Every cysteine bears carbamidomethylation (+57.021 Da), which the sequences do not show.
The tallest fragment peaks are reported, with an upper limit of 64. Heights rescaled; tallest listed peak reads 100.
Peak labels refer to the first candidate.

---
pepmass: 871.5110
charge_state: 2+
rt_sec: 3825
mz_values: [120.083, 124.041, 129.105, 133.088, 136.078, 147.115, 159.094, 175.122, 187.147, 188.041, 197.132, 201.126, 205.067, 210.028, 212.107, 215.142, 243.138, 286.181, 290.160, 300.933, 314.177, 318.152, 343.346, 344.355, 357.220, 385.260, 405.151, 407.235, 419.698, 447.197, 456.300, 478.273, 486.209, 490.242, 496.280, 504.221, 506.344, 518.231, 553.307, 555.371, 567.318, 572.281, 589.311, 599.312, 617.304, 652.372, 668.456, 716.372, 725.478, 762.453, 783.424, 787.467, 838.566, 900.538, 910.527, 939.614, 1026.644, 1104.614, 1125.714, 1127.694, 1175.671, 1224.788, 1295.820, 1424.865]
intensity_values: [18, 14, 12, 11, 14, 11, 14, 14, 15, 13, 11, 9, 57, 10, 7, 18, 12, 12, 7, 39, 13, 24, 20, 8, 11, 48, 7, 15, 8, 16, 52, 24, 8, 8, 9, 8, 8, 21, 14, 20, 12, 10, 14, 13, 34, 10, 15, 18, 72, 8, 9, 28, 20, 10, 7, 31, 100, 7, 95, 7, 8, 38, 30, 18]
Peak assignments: y1 at 175.122, y3 at 385.260, y4 at 456.300, y5 at 555.371, y6 at 668.456, y7 at 725.478, y8 at 838.566, y9 at 939.614, y10 at 1026.644, y11 at 1125.714, y12 at 1224.788, y13 at 1295.820, y14 at 1424.865, b2 at 205.067, b3 at 318.152, b4 at 447.197, b5 at 518.231, b6 at 617.304, b7 at 716.372, b6-64 at 553.307, b7-64 at 652.372, a3 at 290.160, a5 at 490.242, a6 at 589.311, int TL-28 at 187.147, int TL-18 at 197.132, int TL at 215.142, int IE at 243.138, int VVS at 286.181, int IEA at 314.177, int AVVS at 357.220
Likeliest peptide: GM[+15.9949]IEAVVSTLGLVAPLR
Posterior probability: 0.99
Molecular formula: C77H136N20O23S; Monoisotopic mass: 1740.9808 Da; Precursor mass error: +15.3 ppm; Matched intensity: 68%; Cleavages seen: 14 of 16; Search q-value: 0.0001; Taxon: Brochothrix thermosphacta; Neutral mass: 1741.007 Da

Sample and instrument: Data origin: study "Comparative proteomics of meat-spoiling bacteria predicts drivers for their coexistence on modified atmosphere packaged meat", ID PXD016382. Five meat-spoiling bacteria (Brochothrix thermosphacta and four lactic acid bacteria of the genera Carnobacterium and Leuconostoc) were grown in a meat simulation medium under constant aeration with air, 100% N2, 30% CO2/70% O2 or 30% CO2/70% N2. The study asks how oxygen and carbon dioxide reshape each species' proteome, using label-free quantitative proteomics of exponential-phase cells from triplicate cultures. Sample conditions: material: bacterial cells; medium: meat simulation medium; time: exponential growth phase. Digestion: trypsin. MS2 spectra: HCD, acquired on Q Exactive HF-X.